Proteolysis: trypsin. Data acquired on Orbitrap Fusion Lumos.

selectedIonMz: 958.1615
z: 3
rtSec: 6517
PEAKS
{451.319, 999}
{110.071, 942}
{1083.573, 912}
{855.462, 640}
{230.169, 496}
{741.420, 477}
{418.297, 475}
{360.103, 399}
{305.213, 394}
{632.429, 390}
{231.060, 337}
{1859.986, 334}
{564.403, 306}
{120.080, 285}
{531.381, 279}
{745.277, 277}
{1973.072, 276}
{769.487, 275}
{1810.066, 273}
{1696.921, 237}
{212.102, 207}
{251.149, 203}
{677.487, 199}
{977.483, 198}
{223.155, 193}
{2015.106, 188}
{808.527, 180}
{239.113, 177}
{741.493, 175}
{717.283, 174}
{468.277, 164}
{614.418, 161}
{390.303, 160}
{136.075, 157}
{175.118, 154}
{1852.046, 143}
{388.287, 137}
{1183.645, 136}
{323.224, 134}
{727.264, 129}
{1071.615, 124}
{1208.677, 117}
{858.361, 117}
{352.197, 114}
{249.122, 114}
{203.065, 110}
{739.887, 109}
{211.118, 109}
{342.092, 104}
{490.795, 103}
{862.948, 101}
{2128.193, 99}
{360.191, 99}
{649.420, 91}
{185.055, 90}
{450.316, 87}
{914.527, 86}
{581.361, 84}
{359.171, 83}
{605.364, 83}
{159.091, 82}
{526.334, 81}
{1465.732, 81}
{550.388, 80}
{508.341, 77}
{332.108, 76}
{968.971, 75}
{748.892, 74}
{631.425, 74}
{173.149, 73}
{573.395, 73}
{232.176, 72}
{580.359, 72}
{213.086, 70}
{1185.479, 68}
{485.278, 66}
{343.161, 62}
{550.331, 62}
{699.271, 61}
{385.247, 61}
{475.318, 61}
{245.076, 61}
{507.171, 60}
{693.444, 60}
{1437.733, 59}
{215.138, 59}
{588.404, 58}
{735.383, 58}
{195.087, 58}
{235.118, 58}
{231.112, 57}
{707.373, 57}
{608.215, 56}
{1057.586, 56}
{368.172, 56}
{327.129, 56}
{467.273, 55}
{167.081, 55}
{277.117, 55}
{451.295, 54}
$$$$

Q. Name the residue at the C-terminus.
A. The residue is lysine (K).

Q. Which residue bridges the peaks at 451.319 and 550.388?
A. The spacing comes out at 99.069. That corresponds to valine (V), residue mass 99.068.

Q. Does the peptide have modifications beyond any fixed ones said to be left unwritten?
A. Yep: a TMTpro tag on K21.

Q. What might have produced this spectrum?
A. DDEFTHLYTLIVRPDNTYEVK[TMTpro]
Conf.: almost certain, 99%
Alternatives: nothing close

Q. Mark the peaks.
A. 451.319 = y1, 550.388 = y2, 1057.586 = y6, 1852.046 = y13, 2015.106 = y14, 2128.193 = y15, 1183.645 = y17++, 231.060 = b2, 360.103 = b3, 507.171 = b4, 608.215 = b5, 745.277 = b6, 858.361 = b7, 342.092 = b3-H2O, 727.264 = b6-H2O, 203.065 = a2, 332.108 = a3, 717.283 = a6, 327.129 = internal PDN, 352.197 = internal THL, 110.071 = imm. H, 120.080 = imm. F, 136.075 = imm. Y, 305.213 = tag ion